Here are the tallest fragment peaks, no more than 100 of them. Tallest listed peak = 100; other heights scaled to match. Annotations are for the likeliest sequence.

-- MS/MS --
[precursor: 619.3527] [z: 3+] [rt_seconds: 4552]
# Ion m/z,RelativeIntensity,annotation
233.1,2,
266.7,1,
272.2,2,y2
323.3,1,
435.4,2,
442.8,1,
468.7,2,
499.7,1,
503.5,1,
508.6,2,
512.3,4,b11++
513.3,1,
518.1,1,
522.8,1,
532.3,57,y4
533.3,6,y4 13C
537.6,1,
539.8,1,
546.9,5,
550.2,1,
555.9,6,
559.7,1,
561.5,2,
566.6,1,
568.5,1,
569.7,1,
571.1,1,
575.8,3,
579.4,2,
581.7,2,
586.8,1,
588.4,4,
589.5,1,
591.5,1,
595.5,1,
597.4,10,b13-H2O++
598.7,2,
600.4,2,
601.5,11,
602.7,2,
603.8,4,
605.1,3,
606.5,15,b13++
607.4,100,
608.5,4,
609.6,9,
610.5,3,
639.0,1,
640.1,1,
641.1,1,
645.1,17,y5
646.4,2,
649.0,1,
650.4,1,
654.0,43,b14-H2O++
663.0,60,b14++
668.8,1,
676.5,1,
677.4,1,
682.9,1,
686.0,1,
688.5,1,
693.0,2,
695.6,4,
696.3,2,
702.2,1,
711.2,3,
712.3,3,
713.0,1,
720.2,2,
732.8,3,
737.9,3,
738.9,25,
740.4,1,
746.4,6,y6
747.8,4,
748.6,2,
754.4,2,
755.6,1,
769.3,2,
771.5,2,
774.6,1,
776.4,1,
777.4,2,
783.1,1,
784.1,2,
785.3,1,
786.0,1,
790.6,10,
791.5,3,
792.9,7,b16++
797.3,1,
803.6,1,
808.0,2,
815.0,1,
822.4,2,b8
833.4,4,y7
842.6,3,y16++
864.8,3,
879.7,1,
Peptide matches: {"ATLARPVLGGSSTLPYPR": "confident, 99%"}
Molecular formula: C83H138N24O24
Mass error: +2.5 ppm
Share of listed intensity explained: 44%
Backbone bonds with an ion: 7 of 17
Neutral mass: 1855.036 Da
Residues whose order the peaks leave open: A1-T2, L3-L8, G9-S11, P15-Y16, P17-R18

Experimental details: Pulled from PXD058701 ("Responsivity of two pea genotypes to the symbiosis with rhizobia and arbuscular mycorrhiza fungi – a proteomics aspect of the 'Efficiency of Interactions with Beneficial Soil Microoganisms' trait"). The sample was sourced from Lathyrus oleraceus. Protease: trypsin. Fragmentation was carried out by CID, with LTQ Orbitrap as the instrument. Fragments were measured at unit resolution, so match them within 0.5 m/z.